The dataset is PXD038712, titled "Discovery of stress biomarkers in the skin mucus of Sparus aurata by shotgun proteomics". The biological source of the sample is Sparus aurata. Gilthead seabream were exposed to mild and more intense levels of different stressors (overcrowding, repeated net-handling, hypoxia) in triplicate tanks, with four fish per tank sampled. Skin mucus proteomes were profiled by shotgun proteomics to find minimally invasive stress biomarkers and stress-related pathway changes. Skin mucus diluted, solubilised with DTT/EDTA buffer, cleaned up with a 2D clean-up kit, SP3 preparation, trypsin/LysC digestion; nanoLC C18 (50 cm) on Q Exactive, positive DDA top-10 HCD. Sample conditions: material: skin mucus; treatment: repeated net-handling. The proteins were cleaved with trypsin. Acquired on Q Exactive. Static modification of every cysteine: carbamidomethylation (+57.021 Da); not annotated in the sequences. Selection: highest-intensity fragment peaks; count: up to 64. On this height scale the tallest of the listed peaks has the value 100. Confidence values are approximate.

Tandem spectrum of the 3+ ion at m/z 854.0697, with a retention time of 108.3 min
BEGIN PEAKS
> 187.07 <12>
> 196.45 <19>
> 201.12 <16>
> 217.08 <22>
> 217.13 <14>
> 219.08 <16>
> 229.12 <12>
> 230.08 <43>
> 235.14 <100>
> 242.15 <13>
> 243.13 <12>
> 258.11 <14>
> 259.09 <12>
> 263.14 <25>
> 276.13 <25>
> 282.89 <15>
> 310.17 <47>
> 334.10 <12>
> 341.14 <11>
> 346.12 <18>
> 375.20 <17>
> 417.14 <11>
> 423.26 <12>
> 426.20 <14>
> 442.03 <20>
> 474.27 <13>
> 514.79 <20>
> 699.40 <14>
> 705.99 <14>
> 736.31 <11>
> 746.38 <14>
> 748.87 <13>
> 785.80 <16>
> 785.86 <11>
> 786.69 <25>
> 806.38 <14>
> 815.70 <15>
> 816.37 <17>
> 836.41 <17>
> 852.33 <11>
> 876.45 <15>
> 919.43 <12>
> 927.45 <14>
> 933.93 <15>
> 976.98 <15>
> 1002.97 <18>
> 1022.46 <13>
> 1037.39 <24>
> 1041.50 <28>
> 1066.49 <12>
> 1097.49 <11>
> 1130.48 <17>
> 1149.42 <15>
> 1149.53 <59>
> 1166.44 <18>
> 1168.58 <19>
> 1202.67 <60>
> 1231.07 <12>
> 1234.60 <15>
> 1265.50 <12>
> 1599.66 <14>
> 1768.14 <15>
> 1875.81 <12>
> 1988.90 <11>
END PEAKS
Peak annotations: 310.17 y2 +YK; 423.26 y3 +L; 699.40 y5 +YL; 1168.58 y9; 748.87 y12²⁺ +GRD; 806.38 y13²⁺ +D; 927.45 y15²⁺ +EL; 976.98 y16²⁺ +V; 1041.50 y17²⁺ +E; 1149.53 y19²⁺ +SE; 1231.07 y20²⁺ +Y; 263.14 b2 +VY; 1097.49 y18-NH3²⁺; 235.14 a2; 346.12 SEE internal
Putative peptide: VYSEEVELDGRDPEQDYLLYK [strong]
PTMs: none; Formula: C114H170N26O41; Calculated monoisotopic mass: 2559.2017 Da; Precursor mass error: -5.6 ppm; Cleavages seen: 11 of 20; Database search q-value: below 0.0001